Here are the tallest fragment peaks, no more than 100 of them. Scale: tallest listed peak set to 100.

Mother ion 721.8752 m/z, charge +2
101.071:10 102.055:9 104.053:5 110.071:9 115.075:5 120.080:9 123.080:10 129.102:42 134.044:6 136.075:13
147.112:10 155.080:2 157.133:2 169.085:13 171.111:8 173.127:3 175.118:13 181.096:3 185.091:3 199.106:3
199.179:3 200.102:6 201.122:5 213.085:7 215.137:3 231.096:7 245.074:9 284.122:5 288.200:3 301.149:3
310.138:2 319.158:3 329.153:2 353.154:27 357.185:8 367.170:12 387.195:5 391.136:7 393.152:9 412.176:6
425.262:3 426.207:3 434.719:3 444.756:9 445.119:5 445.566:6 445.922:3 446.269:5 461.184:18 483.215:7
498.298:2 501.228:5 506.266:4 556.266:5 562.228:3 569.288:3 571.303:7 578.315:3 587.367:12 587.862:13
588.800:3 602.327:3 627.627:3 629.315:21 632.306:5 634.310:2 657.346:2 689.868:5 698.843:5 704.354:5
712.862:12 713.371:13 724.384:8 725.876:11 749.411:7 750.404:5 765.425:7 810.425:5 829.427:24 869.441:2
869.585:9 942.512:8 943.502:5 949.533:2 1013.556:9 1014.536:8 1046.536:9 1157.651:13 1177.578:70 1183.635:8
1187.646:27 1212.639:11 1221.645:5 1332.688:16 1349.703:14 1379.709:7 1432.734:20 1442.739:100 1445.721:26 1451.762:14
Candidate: ETAQAIK[+72.0211]GM[+15.9949]HIR (prob. 0.75); else other (prob. 0.25)
Fragment matches:
  101.071 imm. Q
  102.055 a1
  104.053 imm. M
  110.071 imm. H
  175.118 y1
  213.085 b2-H2O
  231.096 b2
  284.122 b3-H2O
  288.200 y2
  412.176 b4-H2O
  425.262 y3
  483.215 b5-H2O
  501.228 b5
  571.303 y9^2
  629.315 y5
  657.346 y11^2
  689.868 precursor-CH4SO^2
  712.862 precursor-H2O^2
  829.427 y6
  942.512 y7
  1013.556 y8
  1212.639 y10
  1442.739 precursor

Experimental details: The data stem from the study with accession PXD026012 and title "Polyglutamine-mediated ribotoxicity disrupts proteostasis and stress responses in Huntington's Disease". Species in the dataset: Homo sapiens and Mus musculus. The sample: method: HCD, Orbitrap MS/MS peak list (MaxQuant). The sample was digested using trypsin. Processing: isotope clusters collapsed and converted to charge 1; other peaks left as measured.